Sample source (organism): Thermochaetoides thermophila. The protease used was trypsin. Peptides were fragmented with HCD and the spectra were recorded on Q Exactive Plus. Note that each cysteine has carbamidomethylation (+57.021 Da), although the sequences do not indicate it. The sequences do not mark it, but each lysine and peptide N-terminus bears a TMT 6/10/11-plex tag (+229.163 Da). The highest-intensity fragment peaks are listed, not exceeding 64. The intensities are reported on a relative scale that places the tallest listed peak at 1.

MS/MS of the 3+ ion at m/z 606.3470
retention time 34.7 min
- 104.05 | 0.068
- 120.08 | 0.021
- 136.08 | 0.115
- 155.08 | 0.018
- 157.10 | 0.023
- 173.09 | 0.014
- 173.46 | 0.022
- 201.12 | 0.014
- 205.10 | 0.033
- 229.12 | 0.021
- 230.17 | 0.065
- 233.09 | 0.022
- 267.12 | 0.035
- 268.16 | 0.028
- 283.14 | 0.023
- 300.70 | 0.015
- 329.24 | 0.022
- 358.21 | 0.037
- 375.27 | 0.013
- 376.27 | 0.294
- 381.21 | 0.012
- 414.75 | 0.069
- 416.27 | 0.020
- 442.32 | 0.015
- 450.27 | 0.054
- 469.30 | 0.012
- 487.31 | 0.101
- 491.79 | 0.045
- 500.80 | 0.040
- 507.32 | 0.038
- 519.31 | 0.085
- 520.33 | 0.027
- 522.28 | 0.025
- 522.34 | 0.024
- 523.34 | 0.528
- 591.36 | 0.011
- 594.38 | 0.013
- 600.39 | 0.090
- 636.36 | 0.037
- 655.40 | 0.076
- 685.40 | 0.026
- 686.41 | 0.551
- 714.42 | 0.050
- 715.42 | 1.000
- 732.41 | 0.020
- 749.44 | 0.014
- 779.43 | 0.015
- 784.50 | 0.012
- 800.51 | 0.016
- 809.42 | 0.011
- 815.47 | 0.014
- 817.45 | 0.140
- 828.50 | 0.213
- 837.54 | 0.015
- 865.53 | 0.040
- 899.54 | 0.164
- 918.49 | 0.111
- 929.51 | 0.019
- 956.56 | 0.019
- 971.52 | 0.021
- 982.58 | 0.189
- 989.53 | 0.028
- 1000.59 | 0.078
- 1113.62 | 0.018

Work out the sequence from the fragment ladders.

The precursor at m/z 606.3470 with charge 3+ has a neutral mass of 1816.019 Da.

We read the y series from the C-terminus, starting from water plus a proton (19.018):
y1 376.27: +357.25 = K(+229.16)
y2 523.34: +147.07 = F
y3 686.41: +163.07 = Y
y4 817.45: +131.04 = M
y5 918.49: +101.04 = T
y6 989.53: +71.04 = A
From the final y ion to the whole peptide (MH+): 827.50 = a stretch of undetermined residues

b ladder, starting at 1.007 for a proton, read from the N-terminus:
b1 329.24: +328.23 = V with the terminal +229.16
b2 416.27: +87.03 = S
b3 487.31: +71.04 = A
b4 600.39: +113.08 = L/I
b5 715.42: +115.03 = D
b6 828.50: +113.08 = L/I
b7 899.54: +71.04 = A
b8 1000.59: +101.05 = T

The matching sequence is VSALDIATMYFK, which has a calculated mass of 1816.021 Da. The steps do not tell L from I, so the letters chosen there are not shown by the ladders.

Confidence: 99%
Fragment annotation: 715.42 [b5]; 686.41 [y3]; 523.34 [y2]; 376.27 [y1]; 828.50 [b6]; 982.58 [b8-H2O]; 899.54 [b7]; 817.45 [y4]; 136.08 [immonium Y]; 918.49 [y5]; 487.31 [b3]; 600.39 [b4]; 1000.59 [b8]; 104.05 [immonium M]; 230.17 [intact tag]; 205.10 [int(TM-CO)]; 989.53 [y6]; 329.24 [b1]; 233.09 [int(TM)]; 120.08 [immonium F]; 971.52 [y6-H2O]; 229.12 [int(LD)]; 416.27 [b2]; 155.08 [int(AT-H2O)]; 1113.62 [b9-H2O]; 800.51 [a6]; 173.09 [int(AT)]; 201.12 [int(LD-CO)]; 469.30 [b3-H2O]